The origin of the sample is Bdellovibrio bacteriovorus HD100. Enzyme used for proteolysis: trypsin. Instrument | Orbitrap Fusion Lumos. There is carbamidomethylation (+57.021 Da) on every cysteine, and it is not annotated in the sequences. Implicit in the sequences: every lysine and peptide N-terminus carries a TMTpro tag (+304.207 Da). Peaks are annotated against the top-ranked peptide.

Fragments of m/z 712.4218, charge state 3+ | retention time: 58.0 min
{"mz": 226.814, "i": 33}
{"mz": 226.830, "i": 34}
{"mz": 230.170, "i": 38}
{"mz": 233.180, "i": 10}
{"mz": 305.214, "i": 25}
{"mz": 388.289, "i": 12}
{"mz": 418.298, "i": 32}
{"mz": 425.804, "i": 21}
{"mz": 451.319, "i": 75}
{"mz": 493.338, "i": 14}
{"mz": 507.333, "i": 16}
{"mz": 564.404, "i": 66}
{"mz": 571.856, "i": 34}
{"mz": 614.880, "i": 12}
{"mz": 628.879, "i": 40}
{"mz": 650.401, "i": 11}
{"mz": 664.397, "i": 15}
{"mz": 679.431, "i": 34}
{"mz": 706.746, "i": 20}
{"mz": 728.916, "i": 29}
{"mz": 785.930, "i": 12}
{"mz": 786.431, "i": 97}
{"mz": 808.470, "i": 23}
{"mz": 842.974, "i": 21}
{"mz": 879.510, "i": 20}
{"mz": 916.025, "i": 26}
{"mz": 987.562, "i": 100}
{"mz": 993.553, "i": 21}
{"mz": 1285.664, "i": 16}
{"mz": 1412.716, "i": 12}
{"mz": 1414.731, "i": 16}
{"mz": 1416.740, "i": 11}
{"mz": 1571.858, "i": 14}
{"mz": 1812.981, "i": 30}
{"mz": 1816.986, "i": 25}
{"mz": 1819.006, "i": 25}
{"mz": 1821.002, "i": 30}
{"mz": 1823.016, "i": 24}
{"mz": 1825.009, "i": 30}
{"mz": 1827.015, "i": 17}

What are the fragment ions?
- cleaved tag, 305.214
- b1, 418.298
- b2^2, 425.804
- y1, 451.319
- b3^2, 507.333
- y2, 564.404
- b4^2, 571.856
- b5^2, 628.879
- b6^2, 664.397
- y3, 679.431
- prec-17^3, 706.746
- b7^2, 728.916
- b8^2, 786.431
- y4, 808.470
- b9^2, 842.974
- y5, 879.510
- y6, 993.553
- y8, 1285.664
- b8, 1571.858

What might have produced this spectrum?
* LKYENAEDIK | very high

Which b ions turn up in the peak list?
b1, b2, b3, b4, b5, b6, b7, b8 and b9.

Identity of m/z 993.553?
The peak at m/z 993.553 belongs to y6, i.e. the last 6 residues (NAEDIK), charge 1+.

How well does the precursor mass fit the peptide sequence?
Error -0.9 ppm vs. calculated m/z 712.4225.